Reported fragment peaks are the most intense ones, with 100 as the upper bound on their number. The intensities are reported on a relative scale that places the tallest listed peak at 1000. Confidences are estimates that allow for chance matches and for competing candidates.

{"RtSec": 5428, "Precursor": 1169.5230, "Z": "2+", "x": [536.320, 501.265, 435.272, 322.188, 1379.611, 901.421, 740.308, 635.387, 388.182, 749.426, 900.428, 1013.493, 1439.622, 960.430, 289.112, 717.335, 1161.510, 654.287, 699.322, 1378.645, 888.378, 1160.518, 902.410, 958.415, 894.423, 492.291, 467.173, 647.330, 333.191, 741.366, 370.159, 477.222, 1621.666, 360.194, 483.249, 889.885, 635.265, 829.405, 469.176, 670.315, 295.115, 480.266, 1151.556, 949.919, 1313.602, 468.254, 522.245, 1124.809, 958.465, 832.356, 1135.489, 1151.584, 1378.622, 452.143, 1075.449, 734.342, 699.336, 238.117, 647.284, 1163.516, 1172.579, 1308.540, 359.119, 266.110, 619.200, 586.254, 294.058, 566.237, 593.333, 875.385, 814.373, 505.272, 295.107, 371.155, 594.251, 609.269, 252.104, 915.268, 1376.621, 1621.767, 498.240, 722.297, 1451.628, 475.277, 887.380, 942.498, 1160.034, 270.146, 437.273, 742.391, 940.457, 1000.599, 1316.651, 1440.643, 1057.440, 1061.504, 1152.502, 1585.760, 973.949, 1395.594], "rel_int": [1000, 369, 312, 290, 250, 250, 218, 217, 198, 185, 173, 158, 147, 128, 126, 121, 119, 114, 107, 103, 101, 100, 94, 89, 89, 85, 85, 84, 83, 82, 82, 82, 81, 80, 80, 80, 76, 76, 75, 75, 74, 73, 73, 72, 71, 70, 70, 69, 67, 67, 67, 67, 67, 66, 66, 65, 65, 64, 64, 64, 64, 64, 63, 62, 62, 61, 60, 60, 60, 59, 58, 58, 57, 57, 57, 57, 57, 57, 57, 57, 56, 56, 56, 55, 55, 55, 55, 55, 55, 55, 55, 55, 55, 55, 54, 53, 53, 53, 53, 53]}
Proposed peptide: SSNVLSEDQDSYLC(+47.98)NVTLFR
Posterior probability: 90%
Mods: trioxidation on C14; Elemental formula: C97H152N26O39S; Precursor error: -5.0 ppm; Bond coverage: 14 of 19; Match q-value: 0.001; Protein match: V-type proton ATPase subunit C 1 (ATP6V1C1, P21283); Organism: Homo sapiens; Observed mass: 2337.031 Da; Order not shown by the fragments: S1-N3, S6-E7, S11-Y12, F19-R20
Matched peaks:
ion	m/z
y2 +FR	322.188
y3 +L	435.272
y4 +T	536.320
y5 +V	635.387
y6 +N	749.426
y7 +C(+47.98)	900.428
y8 +L	1013.493
y11 +DSY	1378.622
b3 +SSN	289.112
b4 +V	388.182
b5 +L	501.265
b7 +SE	717.335
b8 +D	832.356
b9 +Q	960.430
b10 +D	1075.449
b4-NH3	371.155
b5-H2O	483.249
b7-H2O	699.336
b8-H2O	814.373
b10-H2O	1057.440
b12-NH3	1308.540
prec-H2O^2	1160.518
int DQD	359.119

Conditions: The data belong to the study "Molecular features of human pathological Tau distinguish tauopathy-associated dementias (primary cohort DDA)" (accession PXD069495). Sampled organism(s): Homo sapiens. Sample conditions: material: cerebral cortex; clinical group: chronic traumatic encephalopathy; extract: sarkosyl-insoluble fraction. Peptides were generated by digestion with trypsin. Which instrument? timsTOF Pro.